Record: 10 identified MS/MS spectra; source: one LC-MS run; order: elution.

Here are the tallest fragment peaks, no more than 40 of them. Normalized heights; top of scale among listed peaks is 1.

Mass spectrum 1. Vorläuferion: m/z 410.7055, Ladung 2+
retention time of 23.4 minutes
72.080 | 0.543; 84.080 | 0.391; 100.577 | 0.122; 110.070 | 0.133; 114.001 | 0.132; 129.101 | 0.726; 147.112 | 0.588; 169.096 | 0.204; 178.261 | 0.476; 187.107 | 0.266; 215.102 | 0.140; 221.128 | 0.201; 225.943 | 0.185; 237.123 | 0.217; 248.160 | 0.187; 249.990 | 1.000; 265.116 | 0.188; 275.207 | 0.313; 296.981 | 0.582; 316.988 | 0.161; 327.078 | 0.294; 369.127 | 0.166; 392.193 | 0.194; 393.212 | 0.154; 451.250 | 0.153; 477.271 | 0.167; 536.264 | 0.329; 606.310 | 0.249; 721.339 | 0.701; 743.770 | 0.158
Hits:
1. VDESDKK, probability 99%
Precursor neutral mass: 819.396 Da
Order not fixed by the main ion series: S4-D5
Annotation: 72.080 V immonium; 84.080 K-NH3 immonium; 129.101 y1-H2O; 147.112 y1; 187.107 a2; 215.102 b2; 275.207 y2; 477.271 y4; 606.310 y5; 721.339 y6

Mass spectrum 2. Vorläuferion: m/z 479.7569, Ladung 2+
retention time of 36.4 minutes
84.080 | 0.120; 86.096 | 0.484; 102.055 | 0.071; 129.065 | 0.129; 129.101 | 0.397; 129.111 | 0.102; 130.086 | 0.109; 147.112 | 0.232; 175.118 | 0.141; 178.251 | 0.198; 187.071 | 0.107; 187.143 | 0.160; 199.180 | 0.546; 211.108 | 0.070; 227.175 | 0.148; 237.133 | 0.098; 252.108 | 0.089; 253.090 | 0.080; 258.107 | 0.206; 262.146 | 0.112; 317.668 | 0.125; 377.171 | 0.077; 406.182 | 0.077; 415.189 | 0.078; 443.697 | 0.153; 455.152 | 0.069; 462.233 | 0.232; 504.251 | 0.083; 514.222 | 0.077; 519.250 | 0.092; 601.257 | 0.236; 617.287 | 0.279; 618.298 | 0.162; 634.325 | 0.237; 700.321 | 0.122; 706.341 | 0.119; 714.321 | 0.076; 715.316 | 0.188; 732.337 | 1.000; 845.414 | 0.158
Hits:
1. IINNTNNR, probability 99%
Precursor neutral mass: 957.499 Da
Order not fixed by the main ion series: T5-N7
Annotation: 86.096 L/I immonium; 129.111 R immonium; 175.118 y1; 199.180 a2; 227.175 b2; 504.251 y4; 618.298 y5; 714.321 y6-H2O; 715.316 y6-NH3; 732.337 y6; 845.414 y7

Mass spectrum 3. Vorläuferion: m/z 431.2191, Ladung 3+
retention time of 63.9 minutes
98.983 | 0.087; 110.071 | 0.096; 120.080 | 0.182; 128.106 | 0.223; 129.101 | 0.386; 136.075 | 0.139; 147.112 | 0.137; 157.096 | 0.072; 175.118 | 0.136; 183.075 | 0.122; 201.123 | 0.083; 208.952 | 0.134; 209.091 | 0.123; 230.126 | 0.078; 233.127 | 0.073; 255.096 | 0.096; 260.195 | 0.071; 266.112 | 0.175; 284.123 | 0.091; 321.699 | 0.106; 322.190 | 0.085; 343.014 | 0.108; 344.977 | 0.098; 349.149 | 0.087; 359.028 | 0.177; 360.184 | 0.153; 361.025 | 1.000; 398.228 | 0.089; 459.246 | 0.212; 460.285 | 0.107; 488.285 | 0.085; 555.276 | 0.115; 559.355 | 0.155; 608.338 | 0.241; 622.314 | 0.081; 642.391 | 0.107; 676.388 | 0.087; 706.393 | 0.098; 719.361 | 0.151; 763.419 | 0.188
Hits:
1. ESLKDPYHFR, probability 99%
Precursor neutral mass: 1290.635 Da
Order not fixed by the main ion series: E1-D5
Annotation: 110.071 H immonium; 120.080 F immonium; 136.075 Y immonium; 175.118 y1; 230.126 y3++; 322.190 y2; 360.184 y5++; 459.246 y3; 555.276 b5-H2O; 622.314 y4; 719.361 y5

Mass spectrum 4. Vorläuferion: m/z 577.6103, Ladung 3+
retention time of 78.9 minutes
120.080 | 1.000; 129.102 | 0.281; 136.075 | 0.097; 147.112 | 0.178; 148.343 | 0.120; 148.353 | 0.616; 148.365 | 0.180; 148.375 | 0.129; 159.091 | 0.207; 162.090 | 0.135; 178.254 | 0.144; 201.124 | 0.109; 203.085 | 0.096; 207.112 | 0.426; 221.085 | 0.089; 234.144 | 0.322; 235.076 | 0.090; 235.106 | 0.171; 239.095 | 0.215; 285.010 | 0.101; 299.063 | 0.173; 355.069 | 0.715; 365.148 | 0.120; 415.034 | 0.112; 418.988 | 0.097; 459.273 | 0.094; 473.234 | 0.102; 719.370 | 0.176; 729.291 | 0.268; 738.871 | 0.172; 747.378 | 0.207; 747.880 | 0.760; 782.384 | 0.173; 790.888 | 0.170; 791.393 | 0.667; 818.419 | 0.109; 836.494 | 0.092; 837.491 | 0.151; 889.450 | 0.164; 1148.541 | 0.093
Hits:
1. NRDDNNLAMTIYYK, probability 90%
Precursor neutral mass: 1729.809 Da
Order not fixed by the main ion series: N1-N6, M9-I11
Annotation: 129.102 y1-H2O; 136.075 Y immonium; 147.112 y1; 365.148 b6++; 473.234 y3; 729.291 b6; 818.419 y6; 889.450 y7

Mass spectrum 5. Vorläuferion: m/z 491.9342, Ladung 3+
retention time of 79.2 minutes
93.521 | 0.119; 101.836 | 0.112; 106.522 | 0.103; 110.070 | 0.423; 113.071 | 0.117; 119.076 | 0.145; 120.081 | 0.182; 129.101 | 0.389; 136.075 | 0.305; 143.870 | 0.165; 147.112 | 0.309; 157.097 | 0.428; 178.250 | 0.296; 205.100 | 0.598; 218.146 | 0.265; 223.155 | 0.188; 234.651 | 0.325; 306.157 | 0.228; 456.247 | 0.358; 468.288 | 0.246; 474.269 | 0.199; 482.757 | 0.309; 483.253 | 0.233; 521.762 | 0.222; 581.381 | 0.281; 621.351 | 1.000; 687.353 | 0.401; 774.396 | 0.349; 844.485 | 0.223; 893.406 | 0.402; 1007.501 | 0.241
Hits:
1. TMFREDLIHIAK, probability 90%
Precursor neutral mass: 1472.781 Da
Order not fixed by the main ion series: T1-M2, F3-L7, H9-I10
Annotation: 110.070 H immonium; 120.081 F immonium; 129.101 y1-H2O; 147.112 y1; 205.100 a2; 218.146 y2; 234.651 y4++; 468.288 y4; 581.381 y5; 621.351 y10++; 893.406 b7

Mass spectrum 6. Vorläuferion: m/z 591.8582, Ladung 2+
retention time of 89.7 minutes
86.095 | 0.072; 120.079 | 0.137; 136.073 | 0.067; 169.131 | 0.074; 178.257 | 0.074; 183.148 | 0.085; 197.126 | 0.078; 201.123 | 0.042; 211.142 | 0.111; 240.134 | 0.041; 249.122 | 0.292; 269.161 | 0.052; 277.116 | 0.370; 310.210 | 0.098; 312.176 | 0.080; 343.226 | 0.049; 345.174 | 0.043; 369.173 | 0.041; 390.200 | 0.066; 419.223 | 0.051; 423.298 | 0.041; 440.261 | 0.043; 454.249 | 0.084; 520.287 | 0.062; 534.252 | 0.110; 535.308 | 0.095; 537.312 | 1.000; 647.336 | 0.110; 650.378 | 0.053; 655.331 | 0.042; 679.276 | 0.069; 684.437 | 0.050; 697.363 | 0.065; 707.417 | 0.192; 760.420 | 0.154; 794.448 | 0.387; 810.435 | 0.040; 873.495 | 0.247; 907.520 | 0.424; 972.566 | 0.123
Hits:
1. LPVLILDNGTK, probability 99%
Precursor neutral mass: 1181.702 Da
Order not fixed by the main ion series: N8-K11
Annotation: 86.095 L/I immonium; 183.148 a2; 211.142 b2; 310.210 b3; 419.223 y4; 423.298 b4; 534.252 y5; 535.308 y10++; 647.336 y6; 760.420 y7; 873.495 y8; 972.566 y9

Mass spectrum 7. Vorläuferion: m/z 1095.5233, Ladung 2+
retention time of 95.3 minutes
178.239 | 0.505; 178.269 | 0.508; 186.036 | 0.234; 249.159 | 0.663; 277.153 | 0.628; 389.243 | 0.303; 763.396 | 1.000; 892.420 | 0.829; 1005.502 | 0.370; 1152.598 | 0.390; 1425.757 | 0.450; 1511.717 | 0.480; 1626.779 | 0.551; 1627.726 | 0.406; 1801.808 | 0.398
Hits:
1. IYLC[+71.0371]DSGSQFLEGTTDITR, probability 90%
Precursor neutral mass: 2189.032 Da
Annotation: 249.159 a2; 277.153 b2; 763.396 y7; 892.420 y8; 1005.502 y9; 1152.598 y10; 1511.717 y14; 1626.779 y15; 1801.808 b16

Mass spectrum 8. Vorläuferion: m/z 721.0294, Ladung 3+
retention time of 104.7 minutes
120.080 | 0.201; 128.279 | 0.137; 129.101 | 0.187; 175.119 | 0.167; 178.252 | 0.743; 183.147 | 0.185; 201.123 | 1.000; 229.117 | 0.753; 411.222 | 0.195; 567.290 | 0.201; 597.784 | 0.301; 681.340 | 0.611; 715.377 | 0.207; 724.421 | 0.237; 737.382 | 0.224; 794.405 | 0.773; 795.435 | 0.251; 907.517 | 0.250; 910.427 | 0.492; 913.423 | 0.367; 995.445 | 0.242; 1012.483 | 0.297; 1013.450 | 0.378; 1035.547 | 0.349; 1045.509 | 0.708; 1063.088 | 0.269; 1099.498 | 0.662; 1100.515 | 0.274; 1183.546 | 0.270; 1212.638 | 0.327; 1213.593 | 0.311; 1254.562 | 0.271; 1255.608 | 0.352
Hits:
1. FTHYTFESIGAILNYTQR, probability 90%
Precursor neutral mass: 2160.066 Da
Order not fixed by the main ion series: F1-S8, Y15-Q17
Annotation: 120.080 F immonium; 175.119 y1; 567.290 y4; 681.340 y5; 794.405 y6; 907.517 y7; 995.445 b8-H2O; 1013.450 b8; 1035.547 y9; 1183.546 b10; 1254.562 b11

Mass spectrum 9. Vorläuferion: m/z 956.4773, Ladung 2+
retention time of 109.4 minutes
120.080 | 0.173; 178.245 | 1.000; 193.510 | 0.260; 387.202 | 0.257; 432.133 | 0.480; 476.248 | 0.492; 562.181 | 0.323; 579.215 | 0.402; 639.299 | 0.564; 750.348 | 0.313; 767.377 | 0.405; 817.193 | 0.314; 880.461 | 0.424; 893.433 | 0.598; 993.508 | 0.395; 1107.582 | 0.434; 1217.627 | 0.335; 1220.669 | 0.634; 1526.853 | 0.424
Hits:
1. DSNDFILNLIQYSQNK, probability 99%
Precursor neutral mass: 1910.940 Da
Order not fixed by the main ion series: D1-D4, N8-L9, S13-K16
Annotation: 120.080 F immonium; 432.133 b4; 476.248 y4; 562.181 b5-NH3; 579.215 b5; 639.299 y5; 750.348 y6-NH3; 767.377 y6; 880.461 y7; 1107.582 y9; 1220.669 y10

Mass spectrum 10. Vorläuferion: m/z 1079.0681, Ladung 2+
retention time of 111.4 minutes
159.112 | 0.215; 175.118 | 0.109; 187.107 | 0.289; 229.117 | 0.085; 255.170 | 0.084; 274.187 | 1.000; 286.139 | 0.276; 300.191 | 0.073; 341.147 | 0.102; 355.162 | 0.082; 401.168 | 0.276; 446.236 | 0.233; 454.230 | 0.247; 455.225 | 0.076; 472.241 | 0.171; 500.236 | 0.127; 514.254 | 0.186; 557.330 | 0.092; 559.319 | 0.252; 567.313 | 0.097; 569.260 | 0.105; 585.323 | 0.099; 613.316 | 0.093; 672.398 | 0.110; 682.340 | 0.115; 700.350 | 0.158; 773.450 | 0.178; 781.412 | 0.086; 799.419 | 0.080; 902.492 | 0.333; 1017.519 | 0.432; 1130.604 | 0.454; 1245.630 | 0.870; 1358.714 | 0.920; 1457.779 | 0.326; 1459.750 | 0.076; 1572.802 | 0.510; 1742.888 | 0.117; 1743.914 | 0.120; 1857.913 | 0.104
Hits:
1. SVIDGLDVLDLDETILGDVR, probability 99%
Precursor neutral mass: 2156.122 Da
Order not fixed by the main ion series: S1-V2, D4-G5, G17-D18
Annotation: 159.112 a2; 175.118 y1; 187.107 b2; 229.117 int(ID); 274.187 y2; 286.139 int(IDG); 300.191 b3; 401.168 int(DGLD); 446.236 y4; 454.230 b5-H2O; 472.241 b5; 557.330 a6; 559.319 y5; 567.313 b6-H2O; 585.323 b6; 672.398 y6; 682.340 b7-H2O; 700.350 b7; 773.450 y7; 781.412 b8-H2O; 799.419 b8; 902.492 y8; 1017.519 y9; 1130.604 y10; 1245.630 y11; 1358.714 y12; 1457.779 y13; 1572.802 y14

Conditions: Sample conditions: organism: Saccharomyces cerevisiae. Digestion: trypsin. Dissociation method: HCD.